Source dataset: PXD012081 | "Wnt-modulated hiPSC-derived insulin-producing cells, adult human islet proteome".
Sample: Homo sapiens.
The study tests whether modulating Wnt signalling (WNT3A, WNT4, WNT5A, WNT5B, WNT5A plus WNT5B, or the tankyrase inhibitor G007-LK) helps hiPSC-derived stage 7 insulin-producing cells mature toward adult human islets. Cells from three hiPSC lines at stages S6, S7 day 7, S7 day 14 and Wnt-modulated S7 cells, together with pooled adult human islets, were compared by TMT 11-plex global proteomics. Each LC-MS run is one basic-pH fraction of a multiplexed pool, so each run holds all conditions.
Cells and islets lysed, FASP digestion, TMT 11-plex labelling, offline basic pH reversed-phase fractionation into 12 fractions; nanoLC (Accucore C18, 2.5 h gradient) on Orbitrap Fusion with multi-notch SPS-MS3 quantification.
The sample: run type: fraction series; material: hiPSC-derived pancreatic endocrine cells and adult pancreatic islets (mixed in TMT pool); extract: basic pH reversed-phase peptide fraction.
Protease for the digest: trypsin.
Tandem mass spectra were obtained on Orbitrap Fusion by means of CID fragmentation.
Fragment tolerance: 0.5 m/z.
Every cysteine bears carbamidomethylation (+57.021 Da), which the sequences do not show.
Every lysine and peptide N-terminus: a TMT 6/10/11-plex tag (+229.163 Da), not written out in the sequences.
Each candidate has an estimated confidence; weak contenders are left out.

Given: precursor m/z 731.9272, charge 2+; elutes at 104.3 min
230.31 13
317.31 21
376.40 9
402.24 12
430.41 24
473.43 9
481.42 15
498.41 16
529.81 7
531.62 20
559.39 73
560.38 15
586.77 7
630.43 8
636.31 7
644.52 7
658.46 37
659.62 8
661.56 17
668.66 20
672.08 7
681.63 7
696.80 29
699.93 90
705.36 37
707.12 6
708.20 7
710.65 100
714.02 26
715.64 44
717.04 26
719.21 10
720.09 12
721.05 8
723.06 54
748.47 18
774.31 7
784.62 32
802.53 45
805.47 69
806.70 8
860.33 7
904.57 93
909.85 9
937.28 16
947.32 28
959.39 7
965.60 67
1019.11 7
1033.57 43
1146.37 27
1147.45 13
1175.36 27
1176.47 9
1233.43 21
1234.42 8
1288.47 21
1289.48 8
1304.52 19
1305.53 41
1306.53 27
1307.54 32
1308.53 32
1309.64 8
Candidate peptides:
1. SLEVGSYPILR: secure
Modified residues: only the fixed ones
Formula: C64[13C]4H112N15[15N]O19
Calculated monoisotopic mass: 1461.8394 Da
Error: +0.3 ppm
Share of listed intensity explained: 41%
Bond coverage: 7 of 10
Protein: DDB1- and CUL4-associated factor 10 (DCAF10, Q5QP82)
Taxon: Homo sapiens
Peak labels:
230.31 13 ?
317.31 21 b1
376.40 9 ?
402.24 12 a2
430.41 24 b2
473.43 9 ?
481.42 15 y4-NH3
498.41 16 y4
529.81 7 ?
531.62 20 ?
559.39 73 b3
560.38 15 b3 iso1
586.77 7 ?
630.43 8 a4
636.31 7 ?
644.52 7 y5-NH3
658.46 37 b4
659.62 8 b4 iso1
661.56 17 y5
668.66 20 ?
672.08 7 ?
681.63 7 ?
696.80 29 ?
699.93 90 ?
705.36 37 ?
707.12 6 ?
708.20 7 ?
710.65 100 ?
714.02 26 ?
715.64 44 ?
717.04 26 ?
719.21 10 ?
720.09 12 ?
721.05 8 ?
723.06 54 p-H2O++
748.47 18 y6
774.31 7 ?
784.62 32 ?
802.53 45 b6
805.47 69 y7
806.70 8 ?
860.33 7 ?
904.57 93 y8
909.85 9 ?
937.28 16 ?
947.32 28 ?
959.39 7 ?
965.60 67 b7
1019.11 7 ?
1033.57 43 y9
1146.37 27 ?
1147.45 13 ?
1175.36 27 ?
1176.47 9 ?
1233.43 21 ?
1234.42 8 ?
1288.47 21 ?
1289.48 8 ?
1304.52 19 ?
1305.53 41 ?
1306.53 27 ?
1307.54 32 ?
1308.53 32 ?
1309.64 8 ?